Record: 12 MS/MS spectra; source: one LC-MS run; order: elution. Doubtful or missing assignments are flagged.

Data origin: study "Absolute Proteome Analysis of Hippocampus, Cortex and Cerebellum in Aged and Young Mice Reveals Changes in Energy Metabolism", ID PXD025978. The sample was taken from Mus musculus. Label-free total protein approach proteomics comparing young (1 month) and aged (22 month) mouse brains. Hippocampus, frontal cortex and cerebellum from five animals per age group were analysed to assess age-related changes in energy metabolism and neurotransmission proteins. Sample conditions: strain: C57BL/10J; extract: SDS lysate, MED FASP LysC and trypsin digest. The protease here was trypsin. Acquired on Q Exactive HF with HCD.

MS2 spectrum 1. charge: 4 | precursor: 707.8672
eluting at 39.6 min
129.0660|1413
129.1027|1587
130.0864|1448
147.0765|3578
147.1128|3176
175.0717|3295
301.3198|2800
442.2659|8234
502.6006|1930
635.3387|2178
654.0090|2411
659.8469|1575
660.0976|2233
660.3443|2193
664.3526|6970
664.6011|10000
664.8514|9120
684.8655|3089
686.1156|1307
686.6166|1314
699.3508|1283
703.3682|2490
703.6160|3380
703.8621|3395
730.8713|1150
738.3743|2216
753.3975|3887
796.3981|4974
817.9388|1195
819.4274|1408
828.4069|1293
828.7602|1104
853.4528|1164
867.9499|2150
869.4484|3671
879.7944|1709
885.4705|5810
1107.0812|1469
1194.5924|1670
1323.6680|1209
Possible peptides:
1) SSPTPRATAPQTQHVSPMRQVEPPTK (confidence 0.90)
Cleavages seen: 10 of 25
Taxon: Mus musculus
Residues the ladder does not order: P3-T4, P5-A9, P10-Q11, T12-Q13, S16-E22, P24-T25
Peak identities:
  129.1027 y1-H2O
  130.0864 y1-NH3
  147.0765 a2
  147.1128 y1
  175.0717 b2
  442.2659 y4
  502.6006 y13^3
  635.3387 y11^2
  654.0090 y17^3
  664.3526 y24^4
  664.6011 y24^4 isotope
  664.8514 y24^4 2nd isotope
  684.8655 y12^2
  703.3682 prec-H2O^4
  703.6160 prec-NH3^4
  703.8621 prec-NH3^4 isotope
  730.8713 b14^2
  753.3975 y13^2
  796.3981 b22^3
  819.4274 y22^3
  828.7602 b23^3
  867.9499 y15^2
  869.4484 b9
  885.4705 y24^3
  1323.6680 b13

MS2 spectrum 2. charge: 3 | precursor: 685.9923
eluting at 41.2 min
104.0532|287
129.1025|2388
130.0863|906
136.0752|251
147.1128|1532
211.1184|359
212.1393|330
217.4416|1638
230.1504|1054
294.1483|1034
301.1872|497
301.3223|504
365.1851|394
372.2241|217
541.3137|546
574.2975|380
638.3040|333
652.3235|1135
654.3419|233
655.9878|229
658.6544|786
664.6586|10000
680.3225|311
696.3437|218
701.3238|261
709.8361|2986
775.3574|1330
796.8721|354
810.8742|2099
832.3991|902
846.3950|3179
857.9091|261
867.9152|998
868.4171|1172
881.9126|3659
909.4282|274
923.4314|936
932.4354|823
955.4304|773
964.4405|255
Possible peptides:
1) ARLAEQAERYDDMAAAM[+15.9949]K (confidence 0.90)
Cleavages seen: 8 of 17
Taxon: Mus musculus
Residues the ladder does not order: A1-E5, Q6-D11
Peak identities:
  104.0532 immonium M
  129.1025 y1-H2O
  130.0863 y1-NH3
  136.0752 immonium Y
  147.1128 y1
  211.1184 b2-NH3
  230.1504 y2-CH4SO
  294.1483 y2
  301.1872 y3-CH4SO
  365.1851 y3
  372.2241 y4-CH4SO
  541.3137 b5
  574.2975 y6-CH4SO
  638.3040 y6
  652.3235 b11^2
  664.6586 prec-CH4SO^3
  680.3225 prec-NH3^3
  701.3238 b12-NH3^2
  709.8361 b12^2
  775.3574 b13^2
  810.8742 b14^2
  846.3950 b15^2
  881.9126 b16^2
  955.4304 b17^2

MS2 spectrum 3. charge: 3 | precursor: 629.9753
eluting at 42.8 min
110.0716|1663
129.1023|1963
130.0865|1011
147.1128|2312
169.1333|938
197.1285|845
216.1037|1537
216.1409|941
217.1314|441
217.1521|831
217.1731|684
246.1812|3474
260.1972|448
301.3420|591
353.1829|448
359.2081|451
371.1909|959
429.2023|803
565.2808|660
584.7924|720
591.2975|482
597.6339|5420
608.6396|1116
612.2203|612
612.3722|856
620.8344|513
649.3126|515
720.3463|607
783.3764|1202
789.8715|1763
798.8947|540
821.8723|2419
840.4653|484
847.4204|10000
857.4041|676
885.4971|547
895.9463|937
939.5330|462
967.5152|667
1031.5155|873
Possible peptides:
1) LGLM[+15.9949]RDDTLHETEDVK (confidence 0.90)
Cleavages seen: 5 of 15
Taxon: Mus musculus
Residues the ladder does not order: L1-L9, T12-D14
Peak identities:
  110.0716 immonium H
  129.1023 y1-H2O
  130.0865 y1-NH3
  147.1128 y1
  246.1812 y2
  429.2023 y7^2
  584.7924 b10^2
  591.2975 y5
  608.6396 prec-CH4SO^3
  649.3126 b11^2
  720.3463 y6
  821.8723 b14^2
  857.4041 y7
  967.5152 b9-CH4SO
  1031.5155 b9

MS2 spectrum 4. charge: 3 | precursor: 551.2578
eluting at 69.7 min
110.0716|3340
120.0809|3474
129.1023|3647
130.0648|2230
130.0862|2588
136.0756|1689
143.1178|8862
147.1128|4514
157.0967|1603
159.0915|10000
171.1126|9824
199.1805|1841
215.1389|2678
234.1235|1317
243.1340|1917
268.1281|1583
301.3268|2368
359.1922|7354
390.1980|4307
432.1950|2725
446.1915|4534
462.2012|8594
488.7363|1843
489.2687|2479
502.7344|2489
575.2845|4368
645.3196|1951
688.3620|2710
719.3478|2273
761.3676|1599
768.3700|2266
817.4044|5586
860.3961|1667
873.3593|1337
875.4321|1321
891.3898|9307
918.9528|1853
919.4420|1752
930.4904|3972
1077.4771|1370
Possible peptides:
1) NFRVSDGDWICPDK (confidence 0.90)
Cleavages seen: 6 of 13
Taxon: Mus musculus
Residues the ladder does not order: N1-D6, G7-D8, P12-D13
Peak identities:
  120.0809 immonium F
  129.1023 y1-H2O
  130.0862 y1-NH3
  147.1128 y1
  159.0915 immonium W
  234.1235 a2
  359.1922 y3
  462.2012 y4
  575.2845 y5
  719.3478 b6
  761.3676 y6
  891.3898 b8
  1077.4771 b9

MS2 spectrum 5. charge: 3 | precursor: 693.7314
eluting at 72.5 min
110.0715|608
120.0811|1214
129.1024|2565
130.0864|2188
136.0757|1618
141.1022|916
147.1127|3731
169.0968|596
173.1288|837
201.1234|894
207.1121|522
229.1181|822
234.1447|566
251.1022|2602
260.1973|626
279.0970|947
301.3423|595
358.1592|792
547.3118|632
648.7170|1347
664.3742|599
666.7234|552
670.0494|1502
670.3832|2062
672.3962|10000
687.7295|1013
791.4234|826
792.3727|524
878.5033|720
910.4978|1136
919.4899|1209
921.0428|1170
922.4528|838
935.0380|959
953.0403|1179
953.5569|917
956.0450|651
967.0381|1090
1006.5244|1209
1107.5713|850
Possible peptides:
1) APGIIPRISVREPM[+15.9949]QTGIK (confidence 0.60)
Peak identities:
  129.1024 y1-H2O
  130.0864 y1-NH3
  141.1022 a2
  147.1127 y1
  169.0968 b2
  201.1234 y4-NH3^2
  260.1973 y2
  670.0494 y18^3
  670.3832 y18^3 isotope
  672.3962 prec-CH4SO^3
  687.7295 prec-H2O^3
  910.4978 b17^2
  956.0450 y17^2
  967.0381 b18^2
Another precursor seems to contribute: DYTSGAMLTGELK/2 at m/z 693.33, with b2 279.0970, y5 547.3118, y9 919.4899, y10 1006.5244, y11 1107.5713

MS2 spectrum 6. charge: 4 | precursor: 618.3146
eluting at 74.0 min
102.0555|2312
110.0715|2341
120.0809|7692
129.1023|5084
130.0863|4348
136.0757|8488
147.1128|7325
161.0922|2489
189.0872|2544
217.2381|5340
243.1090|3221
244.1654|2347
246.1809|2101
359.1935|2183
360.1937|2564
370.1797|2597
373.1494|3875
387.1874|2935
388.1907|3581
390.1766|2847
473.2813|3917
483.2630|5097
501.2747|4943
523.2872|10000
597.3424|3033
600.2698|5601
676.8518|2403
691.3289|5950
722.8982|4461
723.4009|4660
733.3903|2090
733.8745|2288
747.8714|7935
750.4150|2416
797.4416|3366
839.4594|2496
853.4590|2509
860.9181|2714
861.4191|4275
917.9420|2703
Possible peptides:
1) TSEVTQHLPRECLPENLGGYVK (confidence 0.90)
Cleavages seen: 8 of 21
Taxon: Mus musculus
Residues the ladder does not order: T1-S2, E3-C12, P14-E15, G18-Y20
Peak identities:
  102.0555 immonium E
  110.0715 immonium H
  129.1023 y1-H2O
  130.0863 y1-NH3
  136.0757 immonium Y
  147.1128 y1
  161.0922 a2
  189.0872 b2
  246.1809 y2
  523.2872 y5
  691.3289 b12^2
  733.3903 y7-NH3
  747.8714 b13^2
  750.4150 y7
  860.9181 b15^2
  861.4191 b15^2 isotope
  917.9420 b16^2

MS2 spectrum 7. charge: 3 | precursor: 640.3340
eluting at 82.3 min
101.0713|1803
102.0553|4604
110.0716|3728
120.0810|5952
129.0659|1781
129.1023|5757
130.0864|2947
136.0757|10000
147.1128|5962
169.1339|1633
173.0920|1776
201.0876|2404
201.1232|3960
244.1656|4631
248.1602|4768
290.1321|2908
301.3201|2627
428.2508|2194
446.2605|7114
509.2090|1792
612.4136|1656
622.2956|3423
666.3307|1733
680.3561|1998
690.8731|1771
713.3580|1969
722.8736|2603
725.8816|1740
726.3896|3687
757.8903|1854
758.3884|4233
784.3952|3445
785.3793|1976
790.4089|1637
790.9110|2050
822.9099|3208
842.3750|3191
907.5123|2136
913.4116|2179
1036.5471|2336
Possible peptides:
1) ARDIQEAVESCLTRVTK (confidence 0.90)
Cleavages seen: 5 of 16
Taxon: Mus musculus
Residues the ladder does not order: A1-E6, E9-V15
Peak identities:
  101.0713 immonium Q
  102.0553 immonium E
  129.1023 y1-H2O
  130.0864 y1-NH3
  147.1128 y1
  248.1602 y2
  713.3580 b6
  784.3952 b7
  1036.5471 y9

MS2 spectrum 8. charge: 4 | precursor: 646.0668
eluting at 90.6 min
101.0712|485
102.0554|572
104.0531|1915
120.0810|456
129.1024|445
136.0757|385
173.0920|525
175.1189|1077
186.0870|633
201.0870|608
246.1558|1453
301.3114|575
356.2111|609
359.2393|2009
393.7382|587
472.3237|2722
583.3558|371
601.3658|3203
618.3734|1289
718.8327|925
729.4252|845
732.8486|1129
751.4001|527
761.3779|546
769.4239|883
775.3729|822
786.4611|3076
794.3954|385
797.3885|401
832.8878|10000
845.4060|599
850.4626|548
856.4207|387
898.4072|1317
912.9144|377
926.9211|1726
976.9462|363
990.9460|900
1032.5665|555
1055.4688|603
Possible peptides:
1) AEIEARADRFSSCIDMGQELLAR (confidence 0.99)
Cleavages seen: 12 of 22
Taxon: Mus musculus
Residues the ladder does not order: A1-E2, I3-D8, R9-C13
Peak identities:
  101.0712 immonium Q
  102.0554 immonium E
  104.0531 immonium M
  120.0810 immonium F
  173.0920 a2
  175.1189 y1
  186.0870 GQ internal
  201.0870 b2
  246.1558 y2
  356.2111 y6-H2O^2
  359.2393 y3
  472.3237 y4
  583.3558 y5-H2O
  601.3658 y5
  718.8327 b13^2
  729.4252 y6
  769.4239 y7-NH3
  775.3729 b14^2
  794.3954 y21^3
  832.8878 b15^2
  856.4207 b8
  898.4072 b16^2
  926.9211 b17^2
  990.9460 b18^2
  1055.4688 b19^2

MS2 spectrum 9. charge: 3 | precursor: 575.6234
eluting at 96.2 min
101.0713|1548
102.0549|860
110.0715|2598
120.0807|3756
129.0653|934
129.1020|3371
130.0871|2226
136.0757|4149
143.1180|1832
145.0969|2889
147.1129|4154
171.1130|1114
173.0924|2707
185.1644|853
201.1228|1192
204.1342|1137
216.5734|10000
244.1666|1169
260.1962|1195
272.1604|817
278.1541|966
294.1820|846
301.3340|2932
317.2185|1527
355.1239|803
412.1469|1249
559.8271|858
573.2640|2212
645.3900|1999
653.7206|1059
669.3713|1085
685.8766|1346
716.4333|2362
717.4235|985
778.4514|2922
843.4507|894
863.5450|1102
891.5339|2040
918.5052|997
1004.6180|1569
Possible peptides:
1) EDQGIYTCVATNILGK (confidence 0.90)
Cleavages seen: 6 of 15
Taxon: Mus musculus
Residues the ladder does not order: E1-T7, C8-V9, T11-I13
Peak identities:
  101.0713 immonium Q
  102.0549 a1
  129.1020 y1-H2O
  130.0871 y1-NH3
  136.0757 immonium Y
  147.1129 y1
  204.1342 y2
  272.1604 VAT internal
  317.2185 y3
  355.1239 b3-H2O
  412.1469 b4-H2O
  645.3900 y6
  716.4333 y7
  918.5052 y9

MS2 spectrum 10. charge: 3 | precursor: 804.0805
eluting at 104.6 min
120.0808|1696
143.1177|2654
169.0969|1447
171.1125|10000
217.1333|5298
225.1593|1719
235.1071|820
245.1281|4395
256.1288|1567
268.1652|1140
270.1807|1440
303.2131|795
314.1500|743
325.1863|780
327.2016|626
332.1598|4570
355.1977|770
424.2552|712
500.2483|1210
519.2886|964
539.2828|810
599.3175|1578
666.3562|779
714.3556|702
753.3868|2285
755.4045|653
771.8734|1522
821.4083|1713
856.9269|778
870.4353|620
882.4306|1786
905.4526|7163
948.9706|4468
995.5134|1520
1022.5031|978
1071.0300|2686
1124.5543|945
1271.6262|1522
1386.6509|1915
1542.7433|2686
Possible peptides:
1) VAVPFSPAVGVDFELESFSERK (confidence 0.99)
Cleavages seen: 17 of 21
Taxon: Mus musculus
Residues the ladder does not order: V1-A2, G10-V11, S19-E20, R21-K22
Peak identities:
  120.0808 immonium F
  143.1177 a2
  169.0969 PA internal
  171.1125 b2
  217.1333 PF-CO internal
  235.1071 FS internal
  245.1281 PF internal
  256.1288 SPA internal
  268.1652 AVP internal
  270.1807 b3
  303.2131 y2
  314.1500 PFS-H2O internal
  325.1863 PAVG internal
  327.2016 AVGV internal
  332.1598 PFS internal
  355.1977 SPAV internal
  424.2552 PAVGV internal
  500.2483 PFSPA internal
  519.2886 y4
  539.2828 PAVGVD internal
  599.3175 PFSPAV internal
  666.3562 y5
  714.3556 y19^3
  753.3868 y6
  771.8734 y13^2
  821.4083 y14^2
  856.9269 y15^2
  882.4306 y7
  905.4526 y16^2
  948.9706 y17^2
  995.5134 y8
  1022.5031 y18^2
  1071.0300 y19^2
  1124.5543 y9
  1271.6262 y10
  1386.6509 y11
  1542.7433 y13

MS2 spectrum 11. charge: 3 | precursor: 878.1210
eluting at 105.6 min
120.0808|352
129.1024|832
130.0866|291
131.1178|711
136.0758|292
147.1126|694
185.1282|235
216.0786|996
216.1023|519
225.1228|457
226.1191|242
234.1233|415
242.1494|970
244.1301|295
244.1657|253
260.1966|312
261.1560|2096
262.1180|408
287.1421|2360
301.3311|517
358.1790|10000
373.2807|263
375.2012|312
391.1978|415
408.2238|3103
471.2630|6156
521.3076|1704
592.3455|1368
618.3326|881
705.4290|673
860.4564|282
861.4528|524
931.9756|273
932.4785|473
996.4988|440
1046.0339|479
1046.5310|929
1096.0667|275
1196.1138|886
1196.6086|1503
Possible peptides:
1) IQGGSVVEMQGDEMTRIIWELIK (confidence 0.90)
Cleavages seen: 7 of 22
Taxon: Mus musculus
Residues the ladder does not order: I1-Q2, G3-V6, M9-E20
Peak identities:
  129.1024 y1-H2O
  130.0866 y1-NH3
  147.1126 y1
  225.1228 b2-NH3
  242.1494 b2
  260.1966 y2
  373.2807 y3
  931.9756 y15^2
  932.4785 y15^2 isotope
  996.4988 y16^2
  1046.0339 y17^2
  1046.5310 y17^2 isotope
  1196.1138 y21^2
  1196.6086 y21^2 isotope

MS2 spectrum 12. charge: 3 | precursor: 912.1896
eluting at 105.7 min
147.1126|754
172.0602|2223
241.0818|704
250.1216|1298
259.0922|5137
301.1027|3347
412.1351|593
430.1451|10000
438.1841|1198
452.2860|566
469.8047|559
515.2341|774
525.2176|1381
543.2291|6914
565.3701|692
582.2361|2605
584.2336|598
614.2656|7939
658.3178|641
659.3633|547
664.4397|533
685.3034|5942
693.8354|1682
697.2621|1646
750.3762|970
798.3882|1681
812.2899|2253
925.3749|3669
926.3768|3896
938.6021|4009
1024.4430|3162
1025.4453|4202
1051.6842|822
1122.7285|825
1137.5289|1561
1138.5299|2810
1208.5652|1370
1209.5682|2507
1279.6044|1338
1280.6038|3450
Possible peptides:
1) FRLQNPDLDSEALLALPLLQLVQK (confidence 0.90)
Cleavages seen: 8 of 23
Taxon: Mus musculus
Residues the ladder does not order: F1-N5, P6-E11, P17-Q23
Peak identities:
  147.1126 y1
  469.8047 y8^2
  658.3178 b11^2
  659.3633 b5
  693.8354 b12^2
  750.3762 b13^2
  938.6021 y8
  1051.6842 y9
  1122.7285 y10